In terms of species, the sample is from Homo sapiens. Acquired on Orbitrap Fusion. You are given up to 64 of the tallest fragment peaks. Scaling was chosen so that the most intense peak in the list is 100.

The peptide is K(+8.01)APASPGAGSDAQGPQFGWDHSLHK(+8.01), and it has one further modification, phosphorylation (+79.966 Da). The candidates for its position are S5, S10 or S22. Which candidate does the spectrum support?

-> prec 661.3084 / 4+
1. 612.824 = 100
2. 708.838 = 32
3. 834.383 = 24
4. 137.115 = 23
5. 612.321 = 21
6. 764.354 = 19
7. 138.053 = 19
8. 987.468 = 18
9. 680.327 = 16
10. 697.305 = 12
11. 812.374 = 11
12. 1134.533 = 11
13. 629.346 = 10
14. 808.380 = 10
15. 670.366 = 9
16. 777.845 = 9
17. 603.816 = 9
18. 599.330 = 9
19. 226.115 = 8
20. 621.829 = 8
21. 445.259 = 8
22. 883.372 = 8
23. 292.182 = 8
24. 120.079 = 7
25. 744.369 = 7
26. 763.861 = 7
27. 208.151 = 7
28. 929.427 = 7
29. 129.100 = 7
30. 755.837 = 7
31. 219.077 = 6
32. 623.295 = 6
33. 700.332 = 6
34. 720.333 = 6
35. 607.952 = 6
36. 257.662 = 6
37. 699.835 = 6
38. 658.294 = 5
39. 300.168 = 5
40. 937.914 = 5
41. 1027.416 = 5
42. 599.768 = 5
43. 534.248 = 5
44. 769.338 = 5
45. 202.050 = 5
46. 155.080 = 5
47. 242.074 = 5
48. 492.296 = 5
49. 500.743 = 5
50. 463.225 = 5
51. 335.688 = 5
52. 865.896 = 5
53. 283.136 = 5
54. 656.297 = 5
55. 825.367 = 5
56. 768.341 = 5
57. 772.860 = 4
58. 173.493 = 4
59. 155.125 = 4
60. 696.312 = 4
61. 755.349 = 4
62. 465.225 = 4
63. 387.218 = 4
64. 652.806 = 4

What is seen for b7 at 697.305, b9 at 825.367 and y17 2+ at 937.914 fits S5 and does not fit S10. y11 2+ at 680.327, y12 2+ at 708.838 and y8 at 987.468 can be matched with the modification on S5, but not with it on S22. The modified site is S5, giving K(+8.01)APAS(+79.97)PGAGSDAQGPQFGWDHSLHK(+8.01).

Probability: 99%
Peak annotations:
- 155.125: y1
- 292.182: y2
- 492.296: y4
- 629.346: y5
- 744.369: y6
- 987.468: y8
- 1134.533: y9
- 680.327: y11 2+
- 708.838: y12 2+
- 772.860: y13 2+
- 808.380: y14 2+
- 865.896: y15 2+
- 937.914: y17 2+
- 208.151: b2
- 697.305: b7
- 768.341: b8
- 825.367: b9
- 1027.416: b11
- 137.115: y1-H2O
- 612.321: y5-NH3
- 623.295: y10-NH3 2+
- 699.835: y12-H2O 2+
- 700.332: y12-NH3 2+
- 763.861: y13-H2O 2+
- 764.354: y13-NH3 2+
- 445.259: b5-H3PO4
- 599.330: b7-H3PO4
- 300.168: b7-H3PO4 2+
- 670.366: b8-H3PO4
- 335.688: b8-H3PO4 2+
- 929.427: b11-H3PO4
- 465.225: b11-H3PO4 2+
- 500.743: b12-H3PO4 2+
- 155.080: int. PG
- 226.115: int. PQ
- 283.136: int. QGP
- 120.079: immonium F